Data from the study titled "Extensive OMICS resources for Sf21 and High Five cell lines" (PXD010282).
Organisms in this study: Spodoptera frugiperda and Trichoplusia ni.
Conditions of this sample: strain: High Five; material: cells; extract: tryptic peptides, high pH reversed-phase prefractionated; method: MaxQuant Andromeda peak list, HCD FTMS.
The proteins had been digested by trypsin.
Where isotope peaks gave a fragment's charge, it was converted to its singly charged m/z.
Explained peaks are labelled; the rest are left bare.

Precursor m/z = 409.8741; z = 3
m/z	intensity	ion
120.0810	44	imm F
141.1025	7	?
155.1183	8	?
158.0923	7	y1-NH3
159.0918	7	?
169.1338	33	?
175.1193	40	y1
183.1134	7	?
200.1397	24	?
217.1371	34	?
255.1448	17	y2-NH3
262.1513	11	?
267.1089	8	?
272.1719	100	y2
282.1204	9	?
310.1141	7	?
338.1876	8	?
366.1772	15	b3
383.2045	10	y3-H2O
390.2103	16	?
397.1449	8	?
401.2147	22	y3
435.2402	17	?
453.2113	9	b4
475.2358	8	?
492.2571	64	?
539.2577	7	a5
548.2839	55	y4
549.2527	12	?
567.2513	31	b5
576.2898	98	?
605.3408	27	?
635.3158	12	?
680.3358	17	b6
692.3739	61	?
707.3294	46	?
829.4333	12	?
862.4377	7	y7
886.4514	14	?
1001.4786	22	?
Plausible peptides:
- VEHSNIFEPR - 99%
Elemental formula: C54H82N16O17
Calculated monoisotopic mass: 1226.6044 Da
Cleavages seen: 7 of 9
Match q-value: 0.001
Measured neutral mass: 1226.600 Da
Stretches of unproven order: V1-H3